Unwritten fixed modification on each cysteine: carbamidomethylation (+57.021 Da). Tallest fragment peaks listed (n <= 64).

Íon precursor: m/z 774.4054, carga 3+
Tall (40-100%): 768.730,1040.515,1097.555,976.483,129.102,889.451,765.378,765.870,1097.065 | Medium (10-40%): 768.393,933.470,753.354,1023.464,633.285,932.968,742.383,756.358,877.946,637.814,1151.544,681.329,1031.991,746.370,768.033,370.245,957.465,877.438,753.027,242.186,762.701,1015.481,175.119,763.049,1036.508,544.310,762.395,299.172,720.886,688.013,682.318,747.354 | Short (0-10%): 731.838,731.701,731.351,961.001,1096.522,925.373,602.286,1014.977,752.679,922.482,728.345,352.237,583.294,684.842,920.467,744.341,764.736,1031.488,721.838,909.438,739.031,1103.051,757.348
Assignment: KLQSSPNSGAVRPFYASENLR
Conf.: strong, 90%
Modifications: none | Elemental formula: C101H161N31O32 | Theoretical neutral mass: 2320.1924 Da | Share of listed intensity explained: 39% | Backbone bonds with an ion: 6 of 20 | Neutral mass: 2320.194 Da
Peak labels: parent-NH3³⁺ at 768.730, y19²⁺ at 1040.515, y18²⁺ at 976.483, y16²⁺ at 889.451, y20²⁺ at 1097.065, parent-H2O³⁺ at 768.393, y17²⁺ 13C at 933.470, y17²⁺ at 932.968, y19-NH3²⁺ at 1031.991, b3 at 370.245, b2 at 242.186, y1 at 175.119, b5 at 544.310, y20³⁺ at 731.701, b3-H2O at 352.237

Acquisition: Conditions of this sample: run type: standard. Fragmentation = HCD. Sample: chemically synthesised peptides.